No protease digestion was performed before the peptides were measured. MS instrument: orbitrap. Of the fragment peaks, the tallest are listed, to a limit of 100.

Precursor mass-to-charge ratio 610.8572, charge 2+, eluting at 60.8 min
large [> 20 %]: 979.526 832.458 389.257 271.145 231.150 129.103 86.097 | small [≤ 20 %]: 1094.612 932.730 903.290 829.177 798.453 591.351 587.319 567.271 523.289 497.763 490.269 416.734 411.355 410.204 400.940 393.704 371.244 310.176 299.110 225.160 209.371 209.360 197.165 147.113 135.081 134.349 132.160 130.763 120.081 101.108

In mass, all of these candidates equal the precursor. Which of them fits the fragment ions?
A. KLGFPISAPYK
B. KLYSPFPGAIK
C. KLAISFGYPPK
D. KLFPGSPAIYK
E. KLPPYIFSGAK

Option D.

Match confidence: almost certain
Fragment matches: 86.10 [immonium L/I] | 101.11 [a1] | 120.08 [immonium F] | 129.10 [y1-H2O] | 147.11 [y1] | 225.16 [b2-NH3] | 310.18 [y2] | 371.24 [b3-H2O] | 389.26 [b3] | 410.20 [int PGSPA] | 416.73 [y8^2+] | 490.27 [y9^2+] | 523.29 [int PGSPAI] | 591.35 [y5] | 798.45 [b8] | 832.46 [y8] | 979.53 [y9]